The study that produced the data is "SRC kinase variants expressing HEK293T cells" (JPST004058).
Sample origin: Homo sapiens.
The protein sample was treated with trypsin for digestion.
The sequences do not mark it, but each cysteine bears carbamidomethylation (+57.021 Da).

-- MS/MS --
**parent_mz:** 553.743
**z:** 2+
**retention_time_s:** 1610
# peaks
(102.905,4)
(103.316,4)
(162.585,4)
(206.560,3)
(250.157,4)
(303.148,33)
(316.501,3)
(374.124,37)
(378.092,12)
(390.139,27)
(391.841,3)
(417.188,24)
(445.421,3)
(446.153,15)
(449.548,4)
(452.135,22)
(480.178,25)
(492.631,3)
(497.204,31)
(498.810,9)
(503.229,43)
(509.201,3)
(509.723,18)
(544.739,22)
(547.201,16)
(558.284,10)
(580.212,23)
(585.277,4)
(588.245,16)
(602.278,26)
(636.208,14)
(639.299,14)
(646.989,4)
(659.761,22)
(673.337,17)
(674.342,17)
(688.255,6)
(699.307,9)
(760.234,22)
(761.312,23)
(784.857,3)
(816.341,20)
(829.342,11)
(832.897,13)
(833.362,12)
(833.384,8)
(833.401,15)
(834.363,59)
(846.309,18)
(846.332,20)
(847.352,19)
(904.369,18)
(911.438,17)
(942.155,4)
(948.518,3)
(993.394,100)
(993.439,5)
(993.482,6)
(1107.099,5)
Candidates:
1. ICCGIIY(ph)K: 99%
Formula: C45H76N11O15PS2
Share of listed intensity explained: 32%
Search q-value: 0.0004
Taxon: Homo sapiens
Residues whose order the peaks leave open: G4-I5, Y7-K8
Identified fragments:
390.139 → y2
503.229 → y3
673.337 → y5
833.362 → y6
417.188 → y6++
993.394 → y7
497.204 → y7++
816.341 → y6-NH3
544.739 → precursor-H2O++
378.092 → internal-CCG